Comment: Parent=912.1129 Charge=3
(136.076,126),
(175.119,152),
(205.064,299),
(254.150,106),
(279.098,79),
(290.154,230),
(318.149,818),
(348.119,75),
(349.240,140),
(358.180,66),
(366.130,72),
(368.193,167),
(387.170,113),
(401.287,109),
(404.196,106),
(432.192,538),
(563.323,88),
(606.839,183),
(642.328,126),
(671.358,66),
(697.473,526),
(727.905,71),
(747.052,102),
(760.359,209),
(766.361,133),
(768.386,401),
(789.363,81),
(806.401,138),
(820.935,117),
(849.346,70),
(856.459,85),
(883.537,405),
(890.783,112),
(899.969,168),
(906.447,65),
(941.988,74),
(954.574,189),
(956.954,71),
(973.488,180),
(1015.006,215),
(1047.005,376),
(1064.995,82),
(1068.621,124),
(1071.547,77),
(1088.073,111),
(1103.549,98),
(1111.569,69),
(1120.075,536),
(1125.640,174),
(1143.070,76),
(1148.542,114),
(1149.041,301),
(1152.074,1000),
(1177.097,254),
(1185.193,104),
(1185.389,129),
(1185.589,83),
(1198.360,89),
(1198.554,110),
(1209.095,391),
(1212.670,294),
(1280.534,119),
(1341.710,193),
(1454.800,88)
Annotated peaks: 1152.074 [y22++] | 318.149 [b3] | 432.192 [b4] | 1120.075 [y22-CH4SO++] | 697.473 [y6] | 883.537 [y8] | 1209.095 [y23++] | 1047.005 [y20++] | 205.064 [b2] | 1212.670 [y12] | 1177.097 [y23-CH4SO++] | 290.154 [a3] | 1015.006 [y20-CH4SO++] | 1341.710 [y13] | 954.574 [y9] | 606.839 [y12++] | 973.488 [y19++] | 1125.640 [y11] | 899.969 [y18++] | 368.193 [b4-CH4SO] | 175.119 [y1] | 349.240 [y6++] | 806.401 [y23+++] | 642.328 [b6] | 1068.621 [y10] | 1280.534 [b12] | 820.935 [y16++] | 890.783 [precursor-CH4SO+++] | 401.287 [y3] | 404.196 [a4] | 254.150 [b3-CH4SO] | 1103.549 [y21++] | 1454.800 [y14] | 563.323 [y11++] | 856.459 [y17++] | 789.363 [b7] | 1071.547 [y21-CH4SO++] | 1143.070 [y22-H2O++] | 727.905 [y14++] | 671.358 [y13++] | 358.180 [internal-PIM[Oxidation]]
First choice: M[Oxidation]GINPIM[Oxidation]M[Oxidation]SAGELESGNAGEPAKLIR
Certainty: very strong
PTMs: oxidation on M1, oxidation on M7 and oxidation on M8; Monoisotopic mass: 2733.3136 Da; From protein: Ribulose bisphosphate carboxylase/oxygenase activase, chloroplastic (RCA, P10896); Residues: 182-207

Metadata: Sample source (organism): Arabidopsis thaliana. Recorded for this sample: material: aerial parts; treatment: wind 4 m/s for 5 min; genotype: MKK1-TurboID transgenic. Note that the instrument was Orbitrap Fusion Lumos.